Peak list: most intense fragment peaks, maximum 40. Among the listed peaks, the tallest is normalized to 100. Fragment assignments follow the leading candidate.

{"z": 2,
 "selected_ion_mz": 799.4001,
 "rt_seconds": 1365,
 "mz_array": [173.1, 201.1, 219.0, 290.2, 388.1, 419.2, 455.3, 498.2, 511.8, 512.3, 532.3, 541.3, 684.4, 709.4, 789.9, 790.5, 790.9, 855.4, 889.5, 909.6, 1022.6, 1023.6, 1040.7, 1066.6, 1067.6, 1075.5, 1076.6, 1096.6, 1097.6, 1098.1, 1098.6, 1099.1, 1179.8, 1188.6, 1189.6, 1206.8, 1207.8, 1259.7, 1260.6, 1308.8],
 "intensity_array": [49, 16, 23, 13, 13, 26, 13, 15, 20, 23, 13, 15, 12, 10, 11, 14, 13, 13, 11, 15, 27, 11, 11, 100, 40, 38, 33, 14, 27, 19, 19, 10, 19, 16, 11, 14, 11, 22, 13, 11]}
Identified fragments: 684.4 -> y6 | 1066.6 -> y10 | 1179.8 -> y11 | 1308.8 -> y12 | 219.0 -> b2 | 290.2 -> b3 | 419.2 -> b4 | 532.3 -> b5 | 201.1 -> b2-18 | 790.5 -> p-18^2 | 1067.6 -> y10 M+1
Plausible peptides:
  M(+15.99)AAELPVVSTSSAYR: secure
Molecular formula: C68H112N18O24S
Backbone bonds with an ion: 5 of 14
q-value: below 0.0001
Source protein: aspartate-semialdehyde dehydrogenase (Nmar_1586, A9A604)
Protein positions: 103-117
Protein's organism: Nitrosopumilus maritimus
Observed mass: 1596.786 Da

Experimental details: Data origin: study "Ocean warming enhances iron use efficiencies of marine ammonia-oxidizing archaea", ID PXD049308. The sample material stems from Nitrosopumilus maritimus SCM1. Sample conditions: strain: SCM1; material: whole cells; medium: trace metal clean medium with 1 mM ammonia. The protease used was trypsin. Spectra from Orbitrap Fusion. MS2 resolution: low (0.5 m/z tolerance).